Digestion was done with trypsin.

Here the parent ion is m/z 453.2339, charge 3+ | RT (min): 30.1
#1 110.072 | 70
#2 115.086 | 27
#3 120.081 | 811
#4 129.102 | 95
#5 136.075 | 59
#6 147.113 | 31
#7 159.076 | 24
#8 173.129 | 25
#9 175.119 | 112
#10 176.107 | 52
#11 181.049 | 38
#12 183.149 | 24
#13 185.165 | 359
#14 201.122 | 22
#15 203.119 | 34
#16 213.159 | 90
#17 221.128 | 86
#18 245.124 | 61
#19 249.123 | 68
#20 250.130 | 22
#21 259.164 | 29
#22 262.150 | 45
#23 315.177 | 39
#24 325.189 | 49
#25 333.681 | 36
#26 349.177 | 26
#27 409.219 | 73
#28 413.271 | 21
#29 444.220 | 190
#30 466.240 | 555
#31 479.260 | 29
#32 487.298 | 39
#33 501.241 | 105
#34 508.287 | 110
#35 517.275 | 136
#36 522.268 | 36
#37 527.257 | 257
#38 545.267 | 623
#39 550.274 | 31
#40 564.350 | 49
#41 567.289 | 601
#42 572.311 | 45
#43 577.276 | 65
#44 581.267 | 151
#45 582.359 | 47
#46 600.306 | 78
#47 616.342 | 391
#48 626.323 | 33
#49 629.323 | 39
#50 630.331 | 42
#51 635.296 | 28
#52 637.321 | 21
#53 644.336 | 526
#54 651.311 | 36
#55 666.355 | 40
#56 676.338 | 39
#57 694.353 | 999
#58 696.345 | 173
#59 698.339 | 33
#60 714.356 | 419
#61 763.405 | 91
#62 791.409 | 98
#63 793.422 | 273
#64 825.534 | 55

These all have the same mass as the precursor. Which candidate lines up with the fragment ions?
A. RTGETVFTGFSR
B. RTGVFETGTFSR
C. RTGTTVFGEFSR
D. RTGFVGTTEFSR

Answer: A
Number of matched b and y ions: 11 for A, 7 for B, 8 for C and 5 for D.

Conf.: high, 99%
Assignments: imm. F (120.08), internal TG (159.08), internal TV-CO (173.13), y1 (175.12), internal TV (201.12), internal FT-CO (221.13), y2-NH3 (245.12), internal FT (249.12), y2 (262.15), b3 (315.18), y3 (409.22), b4 (444.22), y4 (466.24), a5 (517.28), b5-H2O (527.26), b5 (545.27), y5 (567.29), a6 (616.34), b6-H2O (626.32), b6 (644.34), y6-H2O (696.35), y6 (714.36), a7 (763.41), b7 (791.41)